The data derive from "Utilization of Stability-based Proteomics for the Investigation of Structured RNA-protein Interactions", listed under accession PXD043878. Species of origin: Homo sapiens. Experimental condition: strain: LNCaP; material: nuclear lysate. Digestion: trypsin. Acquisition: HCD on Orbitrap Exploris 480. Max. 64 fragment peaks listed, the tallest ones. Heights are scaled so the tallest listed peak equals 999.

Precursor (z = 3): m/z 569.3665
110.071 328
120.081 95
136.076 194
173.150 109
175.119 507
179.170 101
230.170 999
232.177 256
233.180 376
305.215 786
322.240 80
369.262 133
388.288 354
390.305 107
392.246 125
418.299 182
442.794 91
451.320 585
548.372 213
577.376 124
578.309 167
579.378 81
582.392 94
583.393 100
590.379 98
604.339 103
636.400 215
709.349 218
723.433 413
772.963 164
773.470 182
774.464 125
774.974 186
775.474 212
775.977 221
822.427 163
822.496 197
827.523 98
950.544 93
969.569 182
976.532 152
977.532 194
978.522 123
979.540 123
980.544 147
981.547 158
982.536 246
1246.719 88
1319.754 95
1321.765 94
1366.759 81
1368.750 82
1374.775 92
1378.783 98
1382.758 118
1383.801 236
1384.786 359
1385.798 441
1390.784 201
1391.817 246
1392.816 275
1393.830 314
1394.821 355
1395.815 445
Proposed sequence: [TMTpro]-K[TMTpro]FVSGQK[TMTpro]
Probability correct: 0.90
Lower-ranked matches: none
Modifications: a TMTpro tag on the N-terminus, a TMTpro tag on K1 and a TMTpro tag on K7
Chemical formula: C60[13C]21H135N13[15N]6O19
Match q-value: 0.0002
Order not fixed by the main ion series: none
Ion assignments: imm F at 120.081, cleaved tag at 305.215, b1(2+) at 369.262, b2(2+) at 442.794, y1 at 451.320, y2 at 579.378, y3 at 636.400, y4 at 723.433, y5 at 822.496, y6 at 969.569